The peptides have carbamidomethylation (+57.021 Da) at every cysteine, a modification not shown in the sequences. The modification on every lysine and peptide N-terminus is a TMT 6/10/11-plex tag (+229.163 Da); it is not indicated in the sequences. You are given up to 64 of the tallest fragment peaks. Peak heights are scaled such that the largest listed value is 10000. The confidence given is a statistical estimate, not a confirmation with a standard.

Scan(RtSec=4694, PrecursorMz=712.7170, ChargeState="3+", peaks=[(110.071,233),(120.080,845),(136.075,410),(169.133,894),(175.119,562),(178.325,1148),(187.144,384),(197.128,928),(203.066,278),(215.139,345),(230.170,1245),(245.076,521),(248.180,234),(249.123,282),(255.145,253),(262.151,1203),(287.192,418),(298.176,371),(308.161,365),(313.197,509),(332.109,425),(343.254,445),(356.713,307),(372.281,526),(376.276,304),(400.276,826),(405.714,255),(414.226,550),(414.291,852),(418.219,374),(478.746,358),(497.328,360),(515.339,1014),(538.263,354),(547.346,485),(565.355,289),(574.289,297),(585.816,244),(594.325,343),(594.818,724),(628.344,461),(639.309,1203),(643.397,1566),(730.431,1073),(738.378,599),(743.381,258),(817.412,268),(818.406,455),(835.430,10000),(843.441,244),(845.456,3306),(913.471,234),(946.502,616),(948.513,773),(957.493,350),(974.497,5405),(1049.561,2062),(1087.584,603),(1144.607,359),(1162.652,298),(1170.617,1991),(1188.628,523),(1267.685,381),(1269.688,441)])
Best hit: LATQSN[Deamidated]EITIPVTFESR
Reliability: firm, 99%
Modifications: deamidation on N6
Mass error: -1.0 ppm
From protein: Heat shock protein beta-1 (HSPB1, P04792)
Residues: 172-188
Protein's organism: Homo sapiens
Order taken from the database: F14-E15
Interpreted peaks: F immonium = 120.080; PV-CO internal = 169.133; y1 = 175.119; IT-CO internal = 187.144; PV internal = 197.128; SN[Deamidated] internal = 203.066; IT internal = 215.139; intact tag = 230.170; N[Deamidated]E internal = 245.076; TF internal = 249.123; y2 = 262.151; PVT internal = 298.176; SN[Deamidated]E internal = 332.109; b1 = 343.254; b2 = 414.291; y7²⁺ = 418.219; b3-H2O = 497.328; b3 = 515.339; y4 = 538.263; PVTFE internal = 574.289; y5 = 639.309; b4 = 643.397; b5 = 730.431; y6 = 738.378; y7-H2O = 817.412; y7-NH3 = 818.406; y7 = 835.430; b6 = 845.456; a7 = 946.502; y8 = 948.513; b7 = 974.497; y9 = 1049.561; b8 = 1087.584; y10 = 1162.652; b9-H2O = 1170.617; b9 = 1188.628

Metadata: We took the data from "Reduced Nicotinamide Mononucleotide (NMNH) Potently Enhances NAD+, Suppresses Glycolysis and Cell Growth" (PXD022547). The specimen is from Homo sapiens. Sample conditions: material: cultured cells. Protein digestion was performed with trypsin. Instrument used: Orbitrap Fusion Lumos. Fragmentation used: HCD.